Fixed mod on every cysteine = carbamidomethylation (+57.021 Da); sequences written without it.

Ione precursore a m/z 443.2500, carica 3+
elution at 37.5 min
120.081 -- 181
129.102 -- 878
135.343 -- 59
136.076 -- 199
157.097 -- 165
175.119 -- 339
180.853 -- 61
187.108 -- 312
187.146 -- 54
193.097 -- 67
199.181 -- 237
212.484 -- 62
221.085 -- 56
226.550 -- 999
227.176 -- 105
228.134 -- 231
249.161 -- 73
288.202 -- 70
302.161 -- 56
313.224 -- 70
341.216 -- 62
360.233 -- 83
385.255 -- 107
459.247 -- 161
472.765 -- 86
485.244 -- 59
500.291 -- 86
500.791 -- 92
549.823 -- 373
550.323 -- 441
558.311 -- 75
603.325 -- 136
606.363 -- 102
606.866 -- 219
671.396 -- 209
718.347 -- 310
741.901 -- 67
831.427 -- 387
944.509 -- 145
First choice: GVGGLLLDNEGKR
Estimated probability: 99%
Bonds covered: 7 of 12
Annotation: 129.102: a2, 831.427: y7, 175.119: y1, 718.347: y6, 228.134: internal-GGL, 157.097: b2, 944.509: y8, 603.325: y5, 472.765: y8++, 360.233: y3, 341.216: internal-GGLL, 302.161: y5++

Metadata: The biological material was derived from Fomitopsis pinicola. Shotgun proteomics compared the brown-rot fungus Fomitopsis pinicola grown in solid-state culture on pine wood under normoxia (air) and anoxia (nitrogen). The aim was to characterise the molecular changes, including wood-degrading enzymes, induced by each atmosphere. Protein digestion was performed with trypsin. The instrument was Orbitrap Exploris 480.